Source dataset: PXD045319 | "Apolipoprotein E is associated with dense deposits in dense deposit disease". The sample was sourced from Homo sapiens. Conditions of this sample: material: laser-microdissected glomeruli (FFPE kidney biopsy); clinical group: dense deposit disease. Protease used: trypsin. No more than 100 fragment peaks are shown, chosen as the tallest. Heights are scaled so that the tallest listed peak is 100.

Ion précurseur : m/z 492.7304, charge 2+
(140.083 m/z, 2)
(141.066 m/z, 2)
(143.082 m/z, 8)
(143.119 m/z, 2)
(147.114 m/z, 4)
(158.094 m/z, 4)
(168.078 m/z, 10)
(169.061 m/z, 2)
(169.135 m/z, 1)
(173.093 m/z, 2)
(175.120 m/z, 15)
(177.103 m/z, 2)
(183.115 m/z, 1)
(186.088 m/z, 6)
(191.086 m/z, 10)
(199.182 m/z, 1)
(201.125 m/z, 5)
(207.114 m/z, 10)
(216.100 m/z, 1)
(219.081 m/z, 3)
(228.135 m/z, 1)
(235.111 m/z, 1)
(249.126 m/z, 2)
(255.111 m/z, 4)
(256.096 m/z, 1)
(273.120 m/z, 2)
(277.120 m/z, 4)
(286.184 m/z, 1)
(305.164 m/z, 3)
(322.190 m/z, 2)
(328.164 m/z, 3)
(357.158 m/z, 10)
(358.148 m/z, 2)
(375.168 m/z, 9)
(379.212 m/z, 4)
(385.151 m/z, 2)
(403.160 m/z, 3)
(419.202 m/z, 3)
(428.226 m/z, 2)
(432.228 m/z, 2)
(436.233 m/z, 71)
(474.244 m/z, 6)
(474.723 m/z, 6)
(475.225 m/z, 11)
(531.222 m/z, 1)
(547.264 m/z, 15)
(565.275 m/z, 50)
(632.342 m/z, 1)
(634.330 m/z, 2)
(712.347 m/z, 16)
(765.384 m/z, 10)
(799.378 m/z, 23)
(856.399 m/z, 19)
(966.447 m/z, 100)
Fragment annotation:
158.094: a2
168.078: b2-H2O
169.061: b2-NH3
175.120: y1
186.088: b2
207.114: internal SF-CO
235.111: internal SF
249.126: internal FQ[Deamidated]-CO
255.111: b3-H2O
256.096: b3-NH3
273.120: b3
277.120: internal FQ[Deamidated]
305.164: y2-NH3
322.190: y2
379.212: y3
403.160: b4-NH3
419.202: y4-NH3
436.233: y4
531.222: b5-H2O
565.275: y5
712.347: y6
799.378: y7
856.399: y8
Leading candidate: QGSFQ[Deamidated]GGFR - 99%
PTMs: deamidation on Q5
Monoisotopic mass: 983.4461 Da
Error: +0.2 ppm
Explained intensity: 53%
Bond coverage: 8 of 8
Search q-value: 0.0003